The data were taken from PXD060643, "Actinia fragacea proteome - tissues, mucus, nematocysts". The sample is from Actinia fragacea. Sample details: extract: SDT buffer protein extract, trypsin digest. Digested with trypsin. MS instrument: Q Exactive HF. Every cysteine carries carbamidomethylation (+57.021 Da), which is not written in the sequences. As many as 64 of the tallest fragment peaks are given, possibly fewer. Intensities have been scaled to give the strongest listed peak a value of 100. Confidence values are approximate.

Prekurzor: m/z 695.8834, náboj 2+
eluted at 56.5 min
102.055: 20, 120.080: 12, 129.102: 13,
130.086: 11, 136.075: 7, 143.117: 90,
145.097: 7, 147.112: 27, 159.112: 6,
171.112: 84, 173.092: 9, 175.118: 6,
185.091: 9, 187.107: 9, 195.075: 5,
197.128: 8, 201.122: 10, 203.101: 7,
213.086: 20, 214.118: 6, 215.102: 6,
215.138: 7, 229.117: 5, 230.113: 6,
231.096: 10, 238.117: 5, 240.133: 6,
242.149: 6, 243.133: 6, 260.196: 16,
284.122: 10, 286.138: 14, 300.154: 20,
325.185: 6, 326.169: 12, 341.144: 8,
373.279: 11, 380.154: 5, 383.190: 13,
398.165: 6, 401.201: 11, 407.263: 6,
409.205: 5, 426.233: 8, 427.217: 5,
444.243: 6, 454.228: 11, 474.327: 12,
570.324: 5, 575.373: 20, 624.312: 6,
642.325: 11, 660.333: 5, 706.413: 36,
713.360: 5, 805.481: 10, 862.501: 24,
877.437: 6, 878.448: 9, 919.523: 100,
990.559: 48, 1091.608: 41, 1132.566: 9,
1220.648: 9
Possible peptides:
1. GLETAGGVMTTLIK	99%
Modifications: none
Formula: C60H107N15O20S
Explained intensity: 76%
Cleavages seen: 12 of 13
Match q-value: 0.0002
Protein match: Heat shock cognate 71 kDa protein (LOC116288647, A0A6P8HFH9)
Cleavage: one end was not made by the enzyme
Matched peaks: y(1) at 147.11; y(2) at 260.20; y(3) at 373.28; y(4) at 474.33; y(5) at 575.37; y(6) at 706.41; y(7) at 805.48; y(8) at 862.50; y(9) at 919.52; y(10) at 990.56; y(11) at 1091.61; y(12) at 1220.65; b(2) at 171.11; b(3) at 300.15; b(4) at 401.20; y(1)-18 at 129.10; y(1)-17 at 130.09; b(4)-18 at 383.19; b(5)-18 at 454.23; a(2) at 143.12; int. TA-28 at 145.10; int. TA at 173.09; int. TT-18 at 185.09; int. TL-18 at 197.13; int. TT at 203.10; int. ET-18 at 213.09; int. GGV at 214.12; int. TL at 215.14; int. TAG at 230.11; int. ET at 231.10; int. LE at 243.13; imm(E) at 102.06